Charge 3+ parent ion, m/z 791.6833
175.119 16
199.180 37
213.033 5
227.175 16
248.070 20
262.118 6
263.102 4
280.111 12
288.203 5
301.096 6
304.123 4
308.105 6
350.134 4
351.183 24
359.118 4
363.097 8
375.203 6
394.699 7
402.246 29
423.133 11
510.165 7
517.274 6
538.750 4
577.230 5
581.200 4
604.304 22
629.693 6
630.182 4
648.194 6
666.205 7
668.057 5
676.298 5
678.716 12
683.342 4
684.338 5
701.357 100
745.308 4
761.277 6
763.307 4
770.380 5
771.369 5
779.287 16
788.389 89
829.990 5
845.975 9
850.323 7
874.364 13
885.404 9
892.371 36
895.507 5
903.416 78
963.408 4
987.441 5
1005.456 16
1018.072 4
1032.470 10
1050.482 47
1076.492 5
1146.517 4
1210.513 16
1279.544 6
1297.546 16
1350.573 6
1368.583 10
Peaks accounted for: [(175.119, "y(1)"), (199.180, "a(2)"), (227.175, "b(2)"), (248.070, "internal C[Carbamidomethyl]S"), (263.102, "internal FD"), (280.111, "internal C[Carbamidomethyl]F-28"), (288.203, "y(2)"), (308.105, "internal C[Carbamidomethyl]F"), (350.134, "internal FDS"), (351.183, "y(6)^2+"), (363.097, "internal SDC[Carbamidomethyl]"), (394.699, "y(7)^2+"), (402.246, "y(3)"), (423.133, "internal C[Carbamidomethyl]FD"), (510.165, "internal SC[Carbamidomethyl]FD"), (517.274, "y(4)"), (604.304, "y(5)"), (676.298, "b(6)"), (683.342, "y(6)-18"), (701.357, "y(6)"), (770.380, "y(7)-18"), (771.369, "y(7)-17"), (788.389, "y(7)"), (874.364, "b(8)-18"), (885.404, "y(8)-18"), (892.371, "b(8)"), (903.416, "y(8)"), (987.441, "b(9)-18"), (1005.456, "b(9)"), (1032.470, "y(9)-18"), (1050.482, "y(9)"), (1076.492, "b(10)"), (1210.513, "y(10)"), (1279.544, "y(11)-18"), (1297.546, "y(11)"), (1350.573, "y(12)-18"), (1368.583, "y(12)")]
Proposed sequence: LISDC[Carbamidomethyl]SSEIASC[Carbamidomethyl]FDSPSDNLR - almost certain
PTMs: carbamidomethylation on C5 and carbamidomethylation on C12
Chemical formula: C96H153N27O39S2
Calculated mass: 2372.0260 Da
Error: +0.9 ppm
Share of listed intensity explained: 82%
Cleavages seen: 15 of 20
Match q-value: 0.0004
Observed mass: 2372.028 Da

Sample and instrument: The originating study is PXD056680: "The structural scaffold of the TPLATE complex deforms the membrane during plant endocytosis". Sampled organism(s): Arabidopsis thaliana. Purified TPLATE complex crosslinked with DSSO in solution, reduced, alkylated, Trypsin/LysC digested; nanoLC on 50 cm μPAC C18 column, Orbitrap Fusion Lumos data-dependent acquisition with stepped HCD. The enzyme used for digestion was trypsin.